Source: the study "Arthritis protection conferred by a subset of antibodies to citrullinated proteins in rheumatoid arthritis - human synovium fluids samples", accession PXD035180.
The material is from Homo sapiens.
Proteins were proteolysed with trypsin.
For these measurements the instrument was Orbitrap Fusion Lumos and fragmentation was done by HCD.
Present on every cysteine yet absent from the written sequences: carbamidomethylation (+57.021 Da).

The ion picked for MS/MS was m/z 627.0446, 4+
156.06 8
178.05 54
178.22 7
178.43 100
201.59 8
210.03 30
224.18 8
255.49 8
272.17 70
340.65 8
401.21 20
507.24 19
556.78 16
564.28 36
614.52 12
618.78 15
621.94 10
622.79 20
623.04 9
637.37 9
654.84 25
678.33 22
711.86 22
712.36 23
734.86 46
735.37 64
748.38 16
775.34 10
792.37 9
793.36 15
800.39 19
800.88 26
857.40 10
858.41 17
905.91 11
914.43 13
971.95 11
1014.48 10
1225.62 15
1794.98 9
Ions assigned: 272.17 y2 +PR, 401.21 y3 +E, 564.28 y4 +Y, 678.33 y5 +N, 792.37 y6 +N, 507.24 b8^2, 556.78 b9^2 +V, 1225.62 b10 +I, 734.86 b12^2 +T[Formyl]N, 800.39 b13^2 +M, 857.40 b14^2 +N, 914.43 b15^2 +N, 775.34 y6-17, 858.41 b7-18, 905.91 b15-17^2, 622.79 precursor-17^4, 623.04 precursor-17^4+i, 735.37 b12^2+i, 800.88 b13^2+i
Peptide: DQTIRFDHVIT[Formyl]NMNNNYEPR
Match confidence: highly likely
Mods: formylation on T11; Molecular formula: C106H161N33O36S; Calculated mass: 2504.1503 Da; Backbone bonds with an ion: 10 of 19; Source protein: Complement C1q subcomponent subunit B (C1QB, P02746); Species: Homo sapiens